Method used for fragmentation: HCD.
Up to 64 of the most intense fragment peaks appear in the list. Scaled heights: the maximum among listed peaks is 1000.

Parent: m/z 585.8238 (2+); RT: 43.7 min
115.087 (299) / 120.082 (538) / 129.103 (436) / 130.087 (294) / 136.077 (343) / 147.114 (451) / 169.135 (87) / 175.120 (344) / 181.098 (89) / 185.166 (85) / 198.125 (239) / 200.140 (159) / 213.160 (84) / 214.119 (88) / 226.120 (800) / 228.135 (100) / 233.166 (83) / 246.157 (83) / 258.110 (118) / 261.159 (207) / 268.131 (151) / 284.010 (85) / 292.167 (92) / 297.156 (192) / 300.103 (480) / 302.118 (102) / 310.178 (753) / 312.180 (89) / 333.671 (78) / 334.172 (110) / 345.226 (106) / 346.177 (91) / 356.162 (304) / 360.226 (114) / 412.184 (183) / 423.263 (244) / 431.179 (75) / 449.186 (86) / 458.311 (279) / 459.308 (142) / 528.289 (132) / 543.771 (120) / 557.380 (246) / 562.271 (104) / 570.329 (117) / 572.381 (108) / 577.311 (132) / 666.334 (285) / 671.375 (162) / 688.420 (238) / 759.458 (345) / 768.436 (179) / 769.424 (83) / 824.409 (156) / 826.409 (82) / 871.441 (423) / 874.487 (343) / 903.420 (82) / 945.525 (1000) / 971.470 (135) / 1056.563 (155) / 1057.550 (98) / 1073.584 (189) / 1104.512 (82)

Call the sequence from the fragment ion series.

With m/z 585.8238 and charge 2+, the precursor has a neutral mass of 1169.633 Da.

y ladder from the C-terminus, baseline water + proton = 19.018:
y1 175.120: +156.102 = R
y2 246.157: +71.037 = A
y3 345.226: +99.069 = V
y4 458.311: +113.085 = L/I
y5 557.380: +99.069 = V
y6 688.420: +131.040 = M
y7 759.458: +71.038 = A
y8 874.487: +115.029 = D
y9 945.525: +71.038 = A
y10 1073.584: +128.059 = Q
Subtract the last y ion from the whole peptide (MH+): 97.06 = P

b ladder as read from the N-terminus, with a proton (1.007) as the base:
b2 226.120: +225.113 = a gap consistent with P + Q
b3 297.156: +71.036 = A
b4 412.184: +115.028 = D
b(n) 826.409: +414.225 = an unassigned stretch
From the last b ion to the whole peptide (MH+ - H2O): 326.22 = an unassigned stretch

Peptide: PQADAMVLVAR | calculated mass: 1169.623 Da. These steps cannot tell L from I.

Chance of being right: 0.99
Fragment assignments:
175.120	y1
246.157	y2
345.226	y3
458.311	y4
557.380	y5
688.420	y6
759.458	y7
874.487	y8
945.525	y9
1073.584	y10
226.120	b2
297.156	b3
412.184	b4
826.409	b8
1056.563	y10-NH3
528.289	y10-H2O^2+
198.125	a2
577.311	prec-NH3^2+
258.110	internal-ADA